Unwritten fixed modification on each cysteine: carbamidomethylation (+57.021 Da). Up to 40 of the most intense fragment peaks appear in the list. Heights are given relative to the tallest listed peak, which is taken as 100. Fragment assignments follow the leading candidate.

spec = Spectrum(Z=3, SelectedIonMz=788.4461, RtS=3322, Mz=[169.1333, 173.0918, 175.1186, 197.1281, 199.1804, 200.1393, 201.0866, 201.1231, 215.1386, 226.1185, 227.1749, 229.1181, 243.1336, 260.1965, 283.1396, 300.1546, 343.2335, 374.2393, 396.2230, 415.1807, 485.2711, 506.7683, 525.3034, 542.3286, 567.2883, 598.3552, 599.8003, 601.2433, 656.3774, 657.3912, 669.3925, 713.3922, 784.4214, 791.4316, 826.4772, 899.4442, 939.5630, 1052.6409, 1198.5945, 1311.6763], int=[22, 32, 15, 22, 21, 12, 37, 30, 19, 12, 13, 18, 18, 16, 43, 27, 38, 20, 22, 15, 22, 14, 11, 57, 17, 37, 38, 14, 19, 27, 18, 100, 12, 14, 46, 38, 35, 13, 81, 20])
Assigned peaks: internal II-CO at 199.1804, internal DL-CO at 201.1231, internal II at 227.1749, internal DL at 229.1181, y2 at 260.1965, internal NPA at 283.1396, internal LAD at 300.1546, y3 at 374.2393, internal PANI at 396.2230, internal LADD at 415.1807, b5 at 485.2711, b10²⁺ at 506.7683, y5-NH3 at 525.3034, y5 at 542.3286, b6 at 598.3552, b12²⁺ at 599.8003, y6 at 656.3774, b7 at 669.3925, y7 at 713.3922, b8 at 784.4214, y8 at 826.4772, b9 at 899.4442, y9 at 939.5630, y10 at 1052.6409, b12 at 1198.5945, b13 at 1311.6763
Candidate: AADKVLADDLADIILIGNPANIK (tentative, 50%); AADKVLADDIADIILIGNPANIK (tentative, 50%)

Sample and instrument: enzyme=trypsin. MS2 spectra: HCD, acquired on Q Exactive.